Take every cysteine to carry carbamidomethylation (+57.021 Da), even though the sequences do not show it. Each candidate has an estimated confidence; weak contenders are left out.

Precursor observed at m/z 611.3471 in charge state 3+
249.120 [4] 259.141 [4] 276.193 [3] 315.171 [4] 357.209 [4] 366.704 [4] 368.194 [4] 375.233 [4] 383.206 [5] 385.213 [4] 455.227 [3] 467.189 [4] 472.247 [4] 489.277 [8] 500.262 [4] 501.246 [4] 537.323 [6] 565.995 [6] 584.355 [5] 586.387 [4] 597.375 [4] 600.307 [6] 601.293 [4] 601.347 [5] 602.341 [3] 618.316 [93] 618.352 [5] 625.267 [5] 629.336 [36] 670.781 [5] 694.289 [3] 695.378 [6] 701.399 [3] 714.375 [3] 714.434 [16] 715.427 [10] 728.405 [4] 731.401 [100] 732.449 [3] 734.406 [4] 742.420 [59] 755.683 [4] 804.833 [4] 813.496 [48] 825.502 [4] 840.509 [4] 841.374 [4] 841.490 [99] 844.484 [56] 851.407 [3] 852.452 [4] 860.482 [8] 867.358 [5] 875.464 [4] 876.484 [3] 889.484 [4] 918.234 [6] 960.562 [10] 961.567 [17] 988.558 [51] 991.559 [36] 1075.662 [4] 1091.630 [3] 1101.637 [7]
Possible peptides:
1. IDRPFLVFILENVTR	99%
Modified residues: none; Elemental formula: C86H138N22O22
Peak labels: y2-NH3 at 259.141, b5++ at 315.171, b3-NH3 at 368.194, y3 at 375.233, b3 at 385.213, y4-NH3 at 472.247, y4 at 489.277, y5-H2O at 600.307, y5-NH3 at 601.293, a5 at 601.347, y5 at 618.316, b5 at 629.336, y6-NH3 at 714.375, y6 at 731.401, b6 at 742.420, a7 at 813.496, b7 at 841.490, y7 at 844.484, a8 at 960.562, b8 at 988.558, y8 at 991.559, b9 at 1101.637

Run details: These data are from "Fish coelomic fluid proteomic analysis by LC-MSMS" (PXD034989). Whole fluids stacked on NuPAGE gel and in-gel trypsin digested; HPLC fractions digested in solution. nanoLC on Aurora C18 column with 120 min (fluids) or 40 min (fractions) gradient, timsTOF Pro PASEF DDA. The digestion used trypsin. Data acquired on timsTOF Pro.